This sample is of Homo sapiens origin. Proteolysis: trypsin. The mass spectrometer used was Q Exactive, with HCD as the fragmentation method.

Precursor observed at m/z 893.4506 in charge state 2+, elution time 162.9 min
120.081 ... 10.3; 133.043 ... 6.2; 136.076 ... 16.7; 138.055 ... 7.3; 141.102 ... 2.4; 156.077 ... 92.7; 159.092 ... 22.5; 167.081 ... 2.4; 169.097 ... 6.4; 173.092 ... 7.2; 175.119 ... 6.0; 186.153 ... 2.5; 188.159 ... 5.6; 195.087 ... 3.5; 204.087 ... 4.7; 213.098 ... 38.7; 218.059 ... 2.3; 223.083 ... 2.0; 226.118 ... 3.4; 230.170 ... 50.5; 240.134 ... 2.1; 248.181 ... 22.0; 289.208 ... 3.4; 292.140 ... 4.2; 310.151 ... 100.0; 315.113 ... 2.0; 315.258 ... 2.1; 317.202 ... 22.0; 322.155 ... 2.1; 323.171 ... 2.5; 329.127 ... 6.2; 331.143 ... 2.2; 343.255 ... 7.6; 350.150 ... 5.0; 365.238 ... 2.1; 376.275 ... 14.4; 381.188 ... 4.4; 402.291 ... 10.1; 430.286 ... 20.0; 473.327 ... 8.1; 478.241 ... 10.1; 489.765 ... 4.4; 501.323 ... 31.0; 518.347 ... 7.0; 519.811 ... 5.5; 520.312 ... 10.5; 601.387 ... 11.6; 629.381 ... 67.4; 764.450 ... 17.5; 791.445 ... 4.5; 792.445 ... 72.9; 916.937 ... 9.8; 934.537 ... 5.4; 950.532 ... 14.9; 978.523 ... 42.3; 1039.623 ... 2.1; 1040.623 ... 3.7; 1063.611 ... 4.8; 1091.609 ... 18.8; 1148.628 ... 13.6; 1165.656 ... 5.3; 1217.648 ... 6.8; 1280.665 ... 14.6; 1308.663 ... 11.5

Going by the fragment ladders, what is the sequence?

The precursor m/z of 893.4506 at charge 2+ translates to a neutral mass of 1784.887 Da.

y ladder from the C-terminus, baseline water + proton = 19.018:
y1 156.077: +137.059 = H
y2 213.098: +57.021 = G
y3 310.151: +97.053 = P
y4 381.188: +71.037 = A
y5 478.241: +97.053 = P
MH+ exceeds the last y ion by 1307.65, corresponding to a gap, left open

Take a proton (1.007) as the start and read the b series from the N-terminus:
b1 317.202: +316.195 = S with the terminal +229.16
b2 430.286: +113.084 = L/I
b3 501.323: +71.037 = A
b4 629.381: +128.058 = Q
b5 792.445: +163.064 = Y
b6 978.523: +186.078 = W
b7 1091.609: +113.086 = L/I
b8 1148.628: +57.019 = G
b9 1308.663: +160.035 = C(+57.02)

Spectrum assigned to (+229.16)-SIAQYWLGC(+57.02)PAPGH (calc. 1784.887 Da). Telling L from I takes more than these masses.

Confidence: 99%
Assigned peaks: 133.043 -> Imm-C(cam); 136.076 -> Imm-Y; 141.102 -> internal-PA-CO; 156.077 -> y1; 159.092 -> Imm-W; 169.097 -> internal-PA; 195.087 -> y2-H2O; 213.098 -> y2; 218.059 -> internal-GC(+57.02); 226.118 -> internal-APG; 230.170 -> cleaved tag; 289.208 -> a1; 292.140 -> y3-H2O; 310.151 -> y3; 315.113 -> internal-GC(+57.02)P; 317.202 -> b1; 322.155 -> internal-YW-CO; 323.171 -> internal-PAPG; 329.127 -> internal-C(+57.02)PA; 331.143 -> internal-LGC(+57.02); 350.150 -> internal-YW; 381.188 -> y4; 402.291 -> a2; 430.286 -> b2; 473.327 -> a3; 478.241 -> y5; 501.323 -> b3; 601.387 -> a4; 629.381 -> b4; 764.450 -> a5; 792.445 -> b5; 950.532 -> a6; 978.523 -> b6; 1063.611 -> a7; 1091.609 -> b7; 1148.628 -> b8; 1280.665 -> a9; 1308.663 -> b9